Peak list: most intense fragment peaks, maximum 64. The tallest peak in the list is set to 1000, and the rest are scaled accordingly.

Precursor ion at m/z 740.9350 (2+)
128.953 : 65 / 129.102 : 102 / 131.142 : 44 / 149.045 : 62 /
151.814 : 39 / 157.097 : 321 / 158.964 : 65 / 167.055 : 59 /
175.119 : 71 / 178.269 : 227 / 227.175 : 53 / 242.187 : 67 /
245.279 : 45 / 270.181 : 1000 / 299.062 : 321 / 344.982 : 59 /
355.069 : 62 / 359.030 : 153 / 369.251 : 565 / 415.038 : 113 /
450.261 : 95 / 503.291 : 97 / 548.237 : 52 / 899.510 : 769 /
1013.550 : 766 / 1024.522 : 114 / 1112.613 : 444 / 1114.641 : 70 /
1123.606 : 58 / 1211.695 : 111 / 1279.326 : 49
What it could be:
1. (carb)-LLVVNPWLTQVR (0.85)
Precursor error: -0.5 ppm
Intensity explained: 72%
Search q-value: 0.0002
Taxon: Mus musculus
Order taken from the database: P6-L8, T9-V11
Labelled peaks: 129.102: a1, 157.097: b1, 175.119: y1, 242.187: a2, 270.181: b2, 369.251: b3, 450.261: y7^2, 503.291: y4, 899.510: y7, 1013.550: y8, 1112.613: y9, 1211.695: y10

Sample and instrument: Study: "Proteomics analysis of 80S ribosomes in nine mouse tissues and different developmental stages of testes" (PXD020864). Origin (species): Mus musculus. Sample conditions: material: kidney; time: adult; extract: 80S ribosome (monosome) proteins. Digestion enzyme: trypsin. Mass spectrometer Orbitrap Fusion Lumos, fragmentation HCD.